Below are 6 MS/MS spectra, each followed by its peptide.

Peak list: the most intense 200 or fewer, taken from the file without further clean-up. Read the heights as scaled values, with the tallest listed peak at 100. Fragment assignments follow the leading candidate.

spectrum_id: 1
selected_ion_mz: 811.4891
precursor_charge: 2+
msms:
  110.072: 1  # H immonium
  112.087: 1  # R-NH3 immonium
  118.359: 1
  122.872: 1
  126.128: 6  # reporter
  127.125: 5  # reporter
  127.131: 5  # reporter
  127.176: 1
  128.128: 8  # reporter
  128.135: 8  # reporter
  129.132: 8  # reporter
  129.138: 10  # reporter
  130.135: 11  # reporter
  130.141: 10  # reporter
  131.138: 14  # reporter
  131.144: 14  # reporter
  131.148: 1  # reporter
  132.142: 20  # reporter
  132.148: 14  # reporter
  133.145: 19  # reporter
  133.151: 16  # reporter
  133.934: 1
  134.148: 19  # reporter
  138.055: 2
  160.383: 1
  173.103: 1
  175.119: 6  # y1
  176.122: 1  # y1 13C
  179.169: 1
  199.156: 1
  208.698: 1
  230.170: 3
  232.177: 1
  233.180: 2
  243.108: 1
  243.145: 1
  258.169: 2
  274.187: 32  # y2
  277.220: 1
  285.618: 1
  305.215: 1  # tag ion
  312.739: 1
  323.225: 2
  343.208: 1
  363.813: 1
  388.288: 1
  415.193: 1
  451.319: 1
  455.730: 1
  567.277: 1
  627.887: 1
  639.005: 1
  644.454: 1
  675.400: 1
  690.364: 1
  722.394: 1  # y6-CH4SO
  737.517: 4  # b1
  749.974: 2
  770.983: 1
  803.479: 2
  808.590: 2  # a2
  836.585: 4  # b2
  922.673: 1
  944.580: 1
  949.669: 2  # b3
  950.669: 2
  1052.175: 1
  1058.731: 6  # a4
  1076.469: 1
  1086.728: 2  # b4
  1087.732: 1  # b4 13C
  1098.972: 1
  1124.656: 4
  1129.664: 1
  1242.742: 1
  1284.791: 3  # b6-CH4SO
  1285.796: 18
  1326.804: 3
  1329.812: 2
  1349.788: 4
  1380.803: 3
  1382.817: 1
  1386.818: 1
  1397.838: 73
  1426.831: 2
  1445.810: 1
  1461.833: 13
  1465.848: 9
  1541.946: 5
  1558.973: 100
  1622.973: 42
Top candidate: [+304.2071]-K[+304.2071]VIHM[+15.9949]DVR (0.90)

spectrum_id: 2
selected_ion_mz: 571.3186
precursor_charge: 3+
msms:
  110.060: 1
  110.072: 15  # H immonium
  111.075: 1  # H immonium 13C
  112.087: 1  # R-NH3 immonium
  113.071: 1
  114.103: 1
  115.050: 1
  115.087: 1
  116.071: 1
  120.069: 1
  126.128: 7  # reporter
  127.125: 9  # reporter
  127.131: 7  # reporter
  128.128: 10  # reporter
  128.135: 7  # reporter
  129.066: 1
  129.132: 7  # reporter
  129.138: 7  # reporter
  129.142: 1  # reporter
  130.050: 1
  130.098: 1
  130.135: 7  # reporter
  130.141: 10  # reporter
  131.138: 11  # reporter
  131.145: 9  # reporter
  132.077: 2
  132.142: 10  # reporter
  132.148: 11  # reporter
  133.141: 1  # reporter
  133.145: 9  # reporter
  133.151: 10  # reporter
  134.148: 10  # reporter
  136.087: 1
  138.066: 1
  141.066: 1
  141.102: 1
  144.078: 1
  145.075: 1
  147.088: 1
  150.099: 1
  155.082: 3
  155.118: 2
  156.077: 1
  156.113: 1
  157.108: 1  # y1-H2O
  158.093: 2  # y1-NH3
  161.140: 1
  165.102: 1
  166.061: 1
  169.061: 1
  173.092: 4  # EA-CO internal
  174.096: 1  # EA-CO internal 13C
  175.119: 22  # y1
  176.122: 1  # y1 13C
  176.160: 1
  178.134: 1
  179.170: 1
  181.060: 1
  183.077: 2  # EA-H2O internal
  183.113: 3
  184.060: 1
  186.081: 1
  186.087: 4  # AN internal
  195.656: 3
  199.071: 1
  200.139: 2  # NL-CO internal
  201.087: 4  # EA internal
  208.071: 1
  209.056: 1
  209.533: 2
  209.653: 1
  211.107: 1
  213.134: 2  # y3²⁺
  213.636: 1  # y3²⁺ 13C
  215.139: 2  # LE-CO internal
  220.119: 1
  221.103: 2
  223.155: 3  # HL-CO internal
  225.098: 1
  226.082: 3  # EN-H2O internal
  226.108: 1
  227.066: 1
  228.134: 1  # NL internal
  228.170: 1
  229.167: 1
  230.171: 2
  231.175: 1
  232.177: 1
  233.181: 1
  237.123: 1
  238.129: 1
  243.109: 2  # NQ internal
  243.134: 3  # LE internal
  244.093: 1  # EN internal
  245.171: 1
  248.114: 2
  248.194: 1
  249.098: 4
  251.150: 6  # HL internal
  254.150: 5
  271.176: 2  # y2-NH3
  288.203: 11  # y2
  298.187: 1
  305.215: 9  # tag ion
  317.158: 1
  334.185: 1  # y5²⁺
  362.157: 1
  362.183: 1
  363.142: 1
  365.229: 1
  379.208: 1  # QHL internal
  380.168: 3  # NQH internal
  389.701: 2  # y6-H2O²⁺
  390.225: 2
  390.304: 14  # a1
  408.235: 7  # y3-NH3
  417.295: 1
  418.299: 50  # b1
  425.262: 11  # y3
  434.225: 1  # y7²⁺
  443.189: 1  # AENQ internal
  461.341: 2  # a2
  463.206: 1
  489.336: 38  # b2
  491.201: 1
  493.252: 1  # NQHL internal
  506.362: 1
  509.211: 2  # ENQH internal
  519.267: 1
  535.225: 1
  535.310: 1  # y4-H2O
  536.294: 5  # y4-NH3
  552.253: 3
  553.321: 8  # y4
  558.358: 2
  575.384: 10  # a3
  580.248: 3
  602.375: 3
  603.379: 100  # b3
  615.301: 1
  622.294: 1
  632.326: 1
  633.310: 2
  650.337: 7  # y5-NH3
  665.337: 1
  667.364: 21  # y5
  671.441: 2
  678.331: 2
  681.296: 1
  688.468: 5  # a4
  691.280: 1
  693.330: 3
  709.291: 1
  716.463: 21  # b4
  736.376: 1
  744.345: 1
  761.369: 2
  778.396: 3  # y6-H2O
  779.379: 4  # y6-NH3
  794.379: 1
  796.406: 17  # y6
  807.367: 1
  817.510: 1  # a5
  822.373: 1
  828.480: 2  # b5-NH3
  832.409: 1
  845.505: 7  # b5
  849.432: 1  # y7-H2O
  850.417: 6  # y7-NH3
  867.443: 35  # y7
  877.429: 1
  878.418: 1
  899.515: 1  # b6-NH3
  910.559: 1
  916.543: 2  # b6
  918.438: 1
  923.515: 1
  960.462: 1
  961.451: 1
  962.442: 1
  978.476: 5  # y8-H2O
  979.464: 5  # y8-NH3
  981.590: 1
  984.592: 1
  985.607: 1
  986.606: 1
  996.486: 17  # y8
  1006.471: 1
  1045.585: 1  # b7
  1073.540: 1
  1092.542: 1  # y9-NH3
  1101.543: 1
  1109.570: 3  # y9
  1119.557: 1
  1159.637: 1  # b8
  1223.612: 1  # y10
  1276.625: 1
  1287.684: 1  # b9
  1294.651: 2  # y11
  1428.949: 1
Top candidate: [+304.2071]-IANLEAENQHLR (0.99)

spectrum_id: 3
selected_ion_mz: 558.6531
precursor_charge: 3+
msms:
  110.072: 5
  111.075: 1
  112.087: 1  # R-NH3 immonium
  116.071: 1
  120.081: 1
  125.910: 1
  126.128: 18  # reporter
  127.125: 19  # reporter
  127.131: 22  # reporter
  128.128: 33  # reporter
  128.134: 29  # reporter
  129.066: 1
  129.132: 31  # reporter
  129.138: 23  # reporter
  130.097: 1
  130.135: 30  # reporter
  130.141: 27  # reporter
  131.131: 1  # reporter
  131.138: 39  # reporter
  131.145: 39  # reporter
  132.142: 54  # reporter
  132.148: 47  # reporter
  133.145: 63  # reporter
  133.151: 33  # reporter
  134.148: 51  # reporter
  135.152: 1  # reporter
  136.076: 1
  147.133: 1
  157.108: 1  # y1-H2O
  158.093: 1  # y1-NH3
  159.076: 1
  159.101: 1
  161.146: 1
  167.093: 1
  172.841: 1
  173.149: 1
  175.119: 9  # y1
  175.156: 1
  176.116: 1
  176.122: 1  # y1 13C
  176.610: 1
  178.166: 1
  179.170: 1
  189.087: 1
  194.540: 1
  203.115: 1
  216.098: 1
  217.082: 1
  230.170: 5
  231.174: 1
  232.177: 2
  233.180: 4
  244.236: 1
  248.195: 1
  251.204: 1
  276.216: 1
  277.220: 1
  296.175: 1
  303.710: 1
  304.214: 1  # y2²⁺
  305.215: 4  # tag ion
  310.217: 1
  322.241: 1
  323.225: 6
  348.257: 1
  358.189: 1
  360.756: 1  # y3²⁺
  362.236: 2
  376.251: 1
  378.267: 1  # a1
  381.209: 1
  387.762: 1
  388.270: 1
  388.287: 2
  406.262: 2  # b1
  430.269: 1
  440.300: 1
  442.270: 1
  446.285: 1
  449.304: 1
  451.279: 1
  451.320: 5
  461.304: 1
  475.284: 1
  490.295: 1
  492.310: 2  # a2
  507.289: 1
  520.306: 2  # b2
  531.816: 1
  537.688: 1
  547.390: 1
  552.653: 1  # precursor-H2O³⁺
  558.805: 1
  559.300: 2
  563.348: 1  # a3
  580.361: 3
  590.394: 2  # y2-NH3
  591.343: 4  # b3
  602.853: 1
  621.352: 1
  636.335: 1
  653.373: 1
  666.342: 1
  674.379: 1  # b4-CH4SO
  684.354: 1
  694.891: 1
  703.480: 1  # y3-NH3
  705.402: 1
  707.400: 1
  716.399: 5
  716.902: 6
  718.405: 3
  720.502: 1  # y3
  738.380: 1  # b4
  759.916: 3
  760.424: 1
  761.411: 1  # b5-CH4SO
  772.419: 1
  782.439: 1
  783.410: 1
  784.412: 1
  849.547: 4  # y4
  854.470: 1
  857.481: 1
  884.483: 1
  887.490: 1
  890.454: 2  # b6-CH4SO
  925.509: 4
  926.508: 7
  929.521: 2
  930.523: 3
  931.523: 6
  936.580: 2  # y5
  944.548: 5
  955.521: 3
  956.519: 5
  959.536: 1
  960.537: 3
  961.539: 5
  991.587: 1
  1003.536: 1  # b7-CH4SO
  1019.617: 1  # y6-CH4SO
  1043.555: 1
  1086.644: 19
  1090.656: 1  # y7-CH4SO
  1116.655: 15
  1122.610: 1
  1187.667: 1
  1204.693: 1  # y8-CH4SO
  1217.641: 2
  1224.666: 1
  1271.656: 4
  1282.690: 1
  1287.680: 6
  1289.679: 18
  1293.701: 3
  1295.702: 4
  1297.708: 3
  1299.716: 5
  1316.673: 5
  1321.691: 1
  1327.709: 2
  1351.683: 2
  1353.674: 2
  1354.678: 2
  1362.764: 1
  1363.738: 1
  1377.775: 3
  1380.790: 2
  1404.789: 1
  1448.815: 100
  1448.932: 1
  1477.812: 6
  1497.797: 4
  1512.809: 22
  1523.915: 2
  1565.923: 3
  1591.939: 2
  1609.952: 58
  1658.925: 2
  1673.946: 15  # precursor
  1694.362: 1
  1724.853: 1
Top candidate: [+304.2071]-TNAM[+15.9949]SEIK[+304.2071]R (0.90)

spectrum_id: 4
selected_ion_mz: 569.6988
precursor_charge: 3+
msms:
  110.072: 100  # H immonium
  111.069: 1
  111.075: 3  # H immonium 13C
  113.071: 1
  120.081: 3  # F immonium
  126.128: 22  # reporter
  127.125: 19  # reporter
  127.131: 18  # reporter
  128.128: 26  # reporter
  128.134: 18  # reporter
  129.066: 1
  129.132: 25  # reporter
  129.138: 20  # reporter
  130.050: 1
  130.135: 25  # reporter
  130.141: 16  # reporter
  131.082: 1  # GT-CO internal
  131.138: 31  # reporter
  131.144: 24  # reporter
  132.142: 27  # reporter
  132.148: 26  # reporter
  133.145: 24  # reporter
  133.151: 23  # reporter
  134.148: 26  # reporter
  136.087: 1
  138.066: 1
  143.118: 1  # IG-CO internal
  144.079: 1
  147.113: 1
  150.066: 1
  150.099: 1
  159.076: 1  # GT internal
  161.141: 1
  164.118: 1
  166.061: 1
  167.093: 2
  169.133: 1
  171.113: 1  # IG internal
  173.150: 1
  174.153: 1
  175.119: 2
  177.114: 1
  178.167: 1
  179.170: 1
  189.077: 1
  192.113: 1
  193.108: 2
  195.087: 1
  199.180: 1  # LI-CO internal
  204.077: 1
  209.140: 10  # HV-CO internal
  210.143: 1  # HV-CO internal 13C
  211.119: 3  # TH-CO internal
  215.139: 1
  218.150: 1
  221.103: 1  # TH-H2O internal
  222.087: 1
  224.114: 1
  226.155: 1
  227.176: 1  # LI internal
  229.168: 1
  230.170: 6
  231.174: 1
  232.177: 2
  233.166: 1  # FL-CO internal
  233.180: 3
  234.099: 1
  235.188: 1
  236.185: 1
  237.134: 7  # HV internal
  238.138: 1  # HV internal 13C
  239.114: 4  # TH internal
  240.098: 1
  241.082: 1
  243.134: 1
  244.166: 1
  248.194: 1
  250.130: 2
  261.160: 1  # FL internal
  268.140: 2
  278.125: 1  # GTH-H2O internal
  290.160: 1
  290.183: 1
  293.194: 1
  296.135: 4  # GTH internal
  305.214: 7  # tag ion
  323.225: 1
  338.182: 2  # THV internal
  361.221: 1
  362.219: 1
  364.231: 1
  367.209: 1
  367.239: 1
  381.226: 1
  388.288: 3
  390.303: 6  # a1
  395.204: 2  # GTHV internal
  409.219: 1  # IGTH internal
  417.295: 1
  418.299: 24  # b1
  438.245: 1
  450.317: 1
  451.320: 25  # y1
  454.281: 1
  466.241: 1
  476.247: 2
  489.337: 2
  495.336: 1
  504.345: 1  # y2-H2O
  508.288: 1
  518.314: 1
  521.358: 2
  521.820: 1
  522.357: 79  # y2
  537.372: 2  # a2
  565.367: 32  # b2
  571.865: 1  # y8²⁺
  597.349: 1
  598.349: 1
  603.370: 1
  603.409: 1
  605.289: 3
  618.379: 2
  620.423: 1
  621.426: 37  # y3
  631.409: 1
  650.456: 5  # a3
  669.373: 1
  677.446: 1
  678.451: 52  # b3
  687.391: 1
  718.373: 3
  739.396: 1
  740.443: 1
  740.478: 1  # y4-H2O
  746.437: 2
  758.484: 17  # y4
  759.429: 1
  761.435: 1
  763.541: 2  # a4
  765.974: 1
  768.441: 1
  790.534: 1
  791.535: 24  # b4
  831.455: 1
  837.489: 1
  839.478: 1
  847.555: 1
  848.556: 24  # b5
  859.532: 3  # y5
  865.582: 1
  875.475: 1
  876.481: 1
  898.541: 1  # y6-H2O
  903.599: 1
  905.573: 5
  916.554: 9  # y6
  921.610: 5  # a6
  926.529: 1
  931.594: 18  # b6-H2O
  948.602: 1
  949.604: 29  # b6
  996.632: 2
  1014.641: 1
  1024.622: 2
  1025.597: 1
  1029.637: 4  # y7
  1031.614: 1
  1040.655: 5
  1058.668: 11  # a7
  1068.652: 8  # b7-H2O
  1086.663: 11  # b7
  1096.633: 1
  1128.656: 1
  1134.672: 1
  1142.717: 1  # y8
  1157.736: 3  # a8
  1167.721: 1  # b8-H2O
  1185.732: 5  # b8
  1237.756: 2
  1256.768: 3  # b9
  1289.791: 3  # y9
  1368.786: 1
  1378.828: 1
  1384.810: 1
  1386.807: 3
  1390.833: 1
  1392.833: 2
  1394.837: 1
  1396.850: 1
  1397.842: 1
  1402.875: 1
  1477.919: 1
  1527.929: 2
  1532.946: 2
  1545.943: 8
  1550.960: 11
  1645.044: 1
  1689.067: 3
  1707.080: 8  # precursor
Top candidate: [+304.2071]-IFLIGTHVAK[+304.2071] (0.99)

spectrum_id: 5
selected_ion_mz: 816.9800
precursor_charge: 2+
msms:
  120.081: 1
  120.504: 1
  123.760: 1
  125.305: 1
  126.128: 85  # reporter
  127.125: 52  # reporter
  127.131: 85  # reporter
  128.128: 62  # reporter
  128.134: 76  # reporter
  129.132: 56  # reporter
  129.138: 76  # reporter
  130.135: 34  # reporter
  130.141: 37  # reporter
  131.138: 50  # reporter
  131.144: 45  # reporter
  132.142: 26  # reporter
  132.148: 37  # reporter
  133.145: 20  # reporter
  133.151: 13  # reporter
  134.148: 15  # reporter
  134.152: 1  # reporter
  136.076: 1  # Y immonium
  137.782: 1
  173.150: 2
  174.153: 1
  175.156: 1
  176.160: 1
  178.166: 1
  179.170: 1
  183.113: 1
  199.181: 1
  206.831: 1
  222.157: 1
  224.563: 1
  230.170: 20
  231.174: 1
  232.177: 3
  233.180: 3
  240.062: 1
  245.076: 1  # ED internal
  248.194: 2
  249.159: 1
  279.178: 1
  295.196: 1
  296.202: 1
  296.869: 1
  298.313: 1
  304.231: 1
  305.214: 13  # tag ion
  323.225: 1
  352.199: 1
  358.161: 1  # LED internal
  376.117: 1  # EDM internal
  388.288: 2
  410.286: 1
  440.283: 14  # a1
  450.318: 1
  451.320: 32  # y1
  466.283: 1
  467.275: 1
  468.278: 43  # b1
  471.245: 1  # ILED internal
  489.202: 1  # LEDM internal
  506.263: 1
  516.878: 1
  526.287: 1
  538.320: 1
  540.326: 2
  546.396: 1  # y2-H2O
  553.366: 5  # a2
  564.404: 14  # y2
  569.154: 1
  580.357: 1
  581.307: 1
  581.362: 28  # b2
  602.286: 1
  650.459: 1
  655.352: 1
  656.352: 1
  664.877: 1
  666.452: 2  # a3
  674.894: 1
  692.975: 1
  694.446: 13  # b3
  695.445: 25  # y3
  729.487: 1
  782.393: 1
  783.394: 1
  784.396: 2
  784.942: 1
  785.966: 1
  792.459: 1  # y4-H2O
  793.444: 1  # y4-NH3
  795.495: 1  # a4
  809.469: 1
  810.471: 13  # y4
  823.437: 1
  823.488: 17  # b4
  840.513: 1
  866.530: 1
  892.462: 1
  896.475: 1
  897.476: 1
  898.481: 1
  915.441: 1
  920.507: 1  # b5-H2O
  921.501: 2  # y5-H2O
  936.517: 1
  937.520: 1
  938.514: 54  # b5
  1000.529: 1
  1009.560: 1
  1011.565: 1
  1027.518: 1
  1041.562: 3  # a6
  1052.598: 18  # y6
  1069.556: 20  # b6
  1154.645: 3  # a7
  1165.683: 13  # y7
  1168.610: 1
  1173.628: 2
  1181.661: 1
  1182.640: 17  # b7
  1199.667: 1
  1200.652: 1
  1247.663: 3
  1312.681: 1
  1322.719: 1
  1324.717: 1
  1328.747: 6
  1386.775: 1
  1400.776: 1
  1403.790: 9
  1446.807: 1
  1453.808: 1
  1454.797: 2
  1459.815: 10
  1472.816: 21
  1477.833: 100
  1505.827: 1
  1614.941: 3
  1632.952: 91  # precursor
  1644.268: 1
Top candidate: [+304.2071]-YILEDMLK[+304.2071] (0.99)

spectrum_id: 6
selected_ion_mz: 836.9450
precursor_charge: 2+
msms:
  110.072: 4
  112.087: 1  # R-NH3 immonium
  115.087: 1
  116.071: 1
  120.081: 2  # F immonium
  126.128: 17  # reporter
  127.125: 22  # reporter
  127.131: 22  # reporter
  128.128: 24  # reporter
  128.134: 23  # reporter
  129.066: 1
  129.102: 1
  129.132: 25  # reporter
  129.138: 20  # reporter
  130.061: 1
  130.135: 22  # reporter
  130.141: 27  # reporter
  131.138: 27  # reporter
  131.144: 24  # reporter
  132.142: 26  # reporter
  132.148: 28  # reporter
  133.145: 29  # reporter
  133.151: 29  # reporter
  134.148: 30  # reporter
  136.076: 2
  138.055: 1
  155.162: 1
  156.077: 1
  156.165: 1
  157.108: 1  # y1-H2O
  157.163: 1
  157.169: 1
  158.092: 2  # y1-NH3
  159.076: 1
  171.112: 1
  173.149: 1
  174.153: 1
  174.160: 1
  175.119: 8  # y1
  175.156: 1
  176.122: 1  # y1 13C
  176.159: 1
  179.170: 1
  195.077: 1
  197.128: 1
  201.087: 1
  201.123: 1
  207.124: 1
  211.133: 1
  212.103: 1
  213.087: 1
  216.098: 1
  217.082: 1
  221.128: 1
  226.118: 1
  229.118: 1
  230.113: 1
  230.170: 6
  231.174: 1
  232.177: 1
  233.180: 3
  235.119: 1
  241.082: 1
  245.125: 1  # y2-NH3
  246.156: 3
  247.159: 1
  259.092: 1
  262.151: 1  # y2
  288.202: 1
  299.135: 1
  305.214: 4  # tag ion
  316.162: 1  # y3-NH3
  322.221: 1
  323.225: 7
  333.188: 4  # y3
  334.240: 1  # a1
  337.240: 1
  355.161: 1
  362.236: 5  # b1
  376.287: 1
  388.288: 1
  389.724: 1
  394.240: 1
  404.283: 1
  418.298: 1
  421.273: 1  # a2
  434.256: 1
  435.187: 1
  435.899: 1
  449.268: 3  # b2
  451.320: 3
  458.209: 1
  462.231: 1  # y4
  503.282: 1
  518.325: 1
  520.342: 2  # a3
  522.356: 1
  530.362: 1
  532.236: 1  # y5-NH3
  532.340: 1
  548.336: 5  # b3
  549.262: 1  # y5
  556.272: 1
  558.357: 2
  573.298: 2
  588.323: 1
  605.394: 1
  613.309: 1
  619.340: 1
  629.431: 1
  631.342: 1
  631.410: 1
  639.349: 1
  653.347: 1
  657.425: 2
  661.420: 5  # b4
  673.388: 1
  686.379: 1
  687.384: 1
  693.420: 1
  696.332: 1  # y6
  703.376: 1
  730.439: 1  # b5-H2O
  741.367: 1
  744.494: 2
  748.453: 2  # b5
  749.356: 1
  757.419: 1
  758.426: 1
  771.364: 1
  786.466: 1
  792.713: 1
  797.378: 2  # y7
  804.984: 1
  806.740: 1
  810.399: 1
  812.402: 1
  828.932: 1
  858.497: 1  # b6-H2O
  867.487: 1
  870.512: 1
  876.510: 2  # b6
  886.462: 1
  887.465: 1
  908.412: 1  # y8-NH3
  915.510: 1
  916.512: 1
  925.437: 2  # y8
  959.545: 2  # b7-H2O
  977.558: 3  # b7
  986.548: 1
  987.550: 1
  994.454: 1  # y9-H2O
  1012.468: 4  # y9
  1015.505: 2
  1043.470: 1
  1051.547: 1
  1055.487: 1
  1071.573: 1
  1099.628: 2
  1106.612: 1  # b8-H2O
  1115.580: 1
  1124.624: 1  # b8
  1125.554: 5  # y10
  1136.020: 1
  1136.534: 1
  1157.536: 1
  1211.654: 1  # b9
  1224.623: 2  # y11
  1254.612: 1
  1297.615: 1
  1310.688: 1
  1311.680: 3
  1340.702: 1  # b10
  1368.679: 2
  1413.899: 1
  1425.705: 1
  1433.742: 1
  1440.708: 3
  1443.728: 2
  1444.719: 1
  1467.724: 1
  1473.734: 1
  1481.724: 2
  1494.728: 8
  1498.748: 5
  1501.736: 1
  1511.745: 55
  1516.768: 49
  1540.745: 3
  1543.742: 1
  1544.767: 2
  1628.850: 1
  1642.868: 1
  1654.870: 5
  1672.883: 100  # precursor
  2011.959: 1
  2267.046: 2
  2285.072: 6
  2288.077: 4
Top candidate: [+304.2071]-GSVLSQTFSEASR (0.99)

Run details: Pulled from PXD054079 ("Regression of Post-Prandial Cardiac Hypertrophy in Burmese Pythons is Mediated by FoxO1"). The biological source of the sample is Python bivittatus. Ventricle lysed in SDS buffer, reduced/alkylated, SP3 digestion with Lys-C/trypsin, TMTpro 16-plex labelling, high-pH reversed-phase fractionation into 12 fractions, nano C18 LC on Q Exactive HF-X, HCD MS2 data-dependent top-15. The sample was digested using trypsin. Spectrometer: Q Exactive HF-X. Note that fragments of known charge are reported as if singly charged.